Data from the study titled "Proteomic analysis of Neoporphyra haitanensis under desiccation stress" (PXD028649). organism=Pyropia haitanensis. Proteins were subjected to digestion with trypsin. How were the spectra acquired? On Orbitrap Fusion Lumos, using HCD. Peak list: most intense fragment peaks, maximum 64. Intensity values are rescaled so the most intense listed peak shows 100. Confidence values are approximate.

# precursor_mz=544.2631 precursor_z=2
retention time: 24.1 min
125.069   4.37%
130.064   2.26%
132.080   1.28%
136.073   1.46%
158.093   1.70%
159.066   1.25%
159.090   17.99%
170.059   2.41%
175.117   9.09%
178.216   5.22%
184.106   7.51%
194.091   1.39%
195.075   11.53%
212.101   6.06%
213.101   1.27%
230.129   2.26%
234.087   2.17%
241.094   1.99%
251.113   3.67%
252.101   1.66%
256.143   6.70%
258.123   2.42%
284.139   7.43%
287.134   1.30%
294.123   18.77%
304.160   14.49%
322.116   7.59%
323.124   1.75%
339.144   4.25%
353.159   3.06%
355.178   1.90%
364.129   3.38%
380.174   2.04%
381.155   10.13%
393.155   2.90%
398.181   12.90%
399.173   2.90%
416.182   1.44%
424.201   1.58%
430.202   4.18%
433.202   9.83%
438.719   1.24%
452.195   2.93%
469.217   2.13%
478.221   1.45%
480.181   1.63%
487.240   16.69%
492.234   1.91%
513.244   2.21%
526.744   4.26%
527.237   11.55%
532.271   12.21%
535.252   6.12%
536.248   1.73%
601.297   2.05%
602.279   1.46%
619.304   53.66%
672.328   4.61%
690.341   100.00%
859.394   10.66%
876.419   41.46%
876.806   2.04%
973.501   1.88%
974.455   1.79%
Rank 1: NPWASVEER
Match probability: 0.99
Modifications: none; Elemental formula: C47H70N14O16; Precursor mass error: +2.0 ppm; Share of listed intensity explained: 78%; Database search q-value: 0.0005; Measured neutral mass: 1086.512 Da; Stretches of unproven order: none
Peak assignments: y6 = 690.341, y5 = 619.304, y7 = 876.419, imm W = 159.090, y8^2+ = 487.240, y2 = 304.160, b3 = 398.181, y4 = 532.271, b2-17 = 195.075, y7-17 = 859.394, b3-17 = 381.155, y3 = 433.202, y1 = 175.117, a2 = 184.106, int PW = 284.139, int PW-28 = 256.143, p-18^2+ = 535.252, b2 = 212.101, y6-18 = 672.328, y7-17^2+ = 430.202, b4-17 = 452.195, y4-17^2+ = 258.123, b4 = 469.217, y5-18 = 601.297, b3-18 = 380.174, int PWA = 355.178, y1-17 = 158.093, y5-17 = 602.279, y3-17 = 416.182, b2-18 = 194.091, y2-17 = 287.134, y7^2+ = 438.719